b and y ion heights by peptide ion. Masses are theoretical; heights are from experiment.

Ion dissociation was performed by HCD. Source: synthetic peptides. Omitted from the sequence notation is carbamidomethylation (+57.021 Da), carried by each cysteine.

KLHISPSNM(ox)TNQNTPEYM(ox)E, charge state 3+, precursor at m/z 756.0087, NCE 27
148.06	458 y1;
242.19	42 b2;
295.10	810 y2;
379.25	86 b3;
439.25	99 b8^2;
458.16	296 y3;
492.33	308 b4;
512.77	209 b9^2;
563.29	88 b10^2;
579.36	211 b5;
620.31	59 b11^2;
741.36	255 b13^2;
763.45	75 b7;
785.30	60 y6;
791.89	665 b14^2;
877.49	73 b8;
904.93	999 b16^2;
986.47	532 b17^2;
1024.52	55 b9;
1059.98	124 b18^2

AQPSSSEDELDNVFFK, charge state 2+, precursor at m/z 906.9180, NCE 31
147.11	105 y1;
200.10	423 b2;
294.18	209 y2;
297.16	8 b3;
441.25	273 y3;
540.32	55 y4;
558.25	5 b6;
654.36	199 y5;
687.29	11 b7;
715.33	6 y12^2;
769.39	171 y6;
807.37	999 y14^2;
882.47	156 y7;
931.36	7 b9;
1011.51	165 y8;
1126.54	206 y9;
1255.58	111 y10;
1342.62	130 y11;
1429.65	157 y12;
1516.68	114 y13;
1613.73	211 y14

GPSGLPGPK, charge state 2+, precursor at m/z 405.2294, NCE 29
147.11	75 y1;
155.08	330 b2;
242.11	91 b3;
244.17	59 y2;
299.14	12 b4;
301.19	51 y3;
328.19	17 y7^2;
376.72	489 y8^2;
398.24	514 y4;
412.22	32 b5;
509.27	24 b6;
511.32	50 y5;
566.29	9 b7;
568.35	287 y6;
655.38	999 y7